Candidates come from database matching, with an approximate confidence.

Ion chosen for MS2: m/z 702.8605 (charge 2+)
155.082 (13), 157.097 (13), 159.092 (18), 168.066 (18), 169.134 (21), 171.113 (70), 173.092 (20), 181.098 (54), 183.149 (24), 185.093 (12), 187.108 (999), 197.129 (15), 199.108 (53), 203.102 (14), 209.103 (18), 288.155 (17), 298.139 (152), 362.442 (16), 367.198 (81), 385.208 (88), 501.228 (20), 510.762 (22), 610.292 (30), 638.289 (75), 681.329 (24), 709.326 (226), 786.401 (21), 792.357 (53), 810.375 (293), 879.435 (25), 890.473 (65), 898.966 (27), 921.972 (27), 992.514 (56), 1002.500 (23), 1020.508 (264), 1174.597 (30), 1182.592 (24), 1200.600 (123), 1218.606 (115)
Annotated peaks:
- internal-AT-18, 155.082
- internal-TP-28, 171.113
- internal-AT, 173.092
- internal-TP-18, 181.098
- y(2), 187.108
- internal-TP, 199.108
- internal-HA, 209.103
- y(3), 288.155
- y(4)-18, 367.198
- y(4), 385.208
- b(5), 501.228
- b(10)^2, 510.762
- a(6), 610.292
- b(6), 638.289
- a(7), 681.329
- b(7), 709.326
- b(8)-18, 792.357
- b(8), 810.375
- a(10), 992.514
- b(10)-18, 1002.500
- b(10), 1020.508
- b(12)-18, 1200.600
- b(12), 1218.606
Top hit: GDLSQHATPLPTPA, 98%
PTMs: none
Calculated mass: 1403.7045 Da
Explained intensity: 84%
Bonds covered: 7 of 13
Protein: Target of Myb1 membrane trafficking protein (Tom1, O88746)
Location: 189-202
Taxon: Mus musculus
Residues whose order the peaks leave open: G1-Q5, P9-L10, P13-A14

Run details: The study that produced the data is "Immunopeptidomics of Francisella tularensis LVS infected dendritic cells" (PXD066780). Undigested sample; no protease applied. Data acquired on Q Exactive.